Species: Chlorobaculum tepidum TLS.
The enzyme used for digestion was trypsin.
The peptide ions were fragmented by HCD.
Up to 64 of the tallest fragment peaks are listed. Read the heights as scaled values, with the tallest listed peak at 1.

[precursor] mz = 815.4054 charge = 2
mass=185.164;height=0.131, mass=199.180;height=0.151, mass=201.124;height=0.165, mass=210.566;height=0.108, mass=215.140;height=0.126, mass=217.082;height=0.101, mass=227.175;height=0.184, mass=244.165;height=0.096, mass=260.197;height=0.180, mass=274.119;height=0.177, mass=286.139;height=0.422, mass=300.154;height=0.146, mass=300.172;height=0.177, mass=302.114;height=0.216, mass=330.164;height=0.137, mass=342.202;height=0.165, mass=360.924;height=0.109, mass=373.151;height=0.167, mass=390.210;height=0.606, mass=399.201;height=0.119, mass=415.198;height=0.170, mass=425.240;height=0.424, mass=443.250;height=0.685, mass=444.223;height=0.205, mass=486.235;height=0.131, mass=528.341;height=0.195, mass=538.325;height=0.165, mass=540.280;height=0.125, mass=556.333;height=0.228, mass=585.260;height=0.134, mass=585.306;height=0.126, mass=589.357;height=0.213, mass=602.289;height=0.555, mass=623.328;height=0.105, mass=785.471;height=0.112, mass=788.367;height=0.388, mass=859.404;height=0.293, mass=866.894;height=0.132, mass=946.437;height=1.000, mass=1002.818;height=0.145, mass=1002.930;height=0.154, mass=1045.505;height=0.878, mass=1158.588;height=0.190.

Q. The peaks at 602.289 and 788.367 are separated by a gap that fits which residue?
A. The distance between the peaks is 186.078, which fits the residue mass of tryptophan (W), 186.079.

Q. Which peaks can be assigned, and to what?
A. y4 = 390.210, y6 +PD = 602.289, y7 +W = 788.367, y8 +A = 859.404, y9 +S = 946.437, y10 +V = 1045.505, y11 +L = 1158.588, b3 +VAD = 286.139, b5 +WL = 585.306, y6-NH3 = 585.260, int DW-CO = 274.119, int WL = 300.172, int DW = 302.114, int ADW = 373.151, int DWL = 415.198, int VSAW = 444.223, int ADWL = 486.235

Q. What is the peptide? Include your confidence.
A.
* VADWLVSAWPDSAGR, 0.99

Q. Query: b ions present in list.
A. b3 and b5.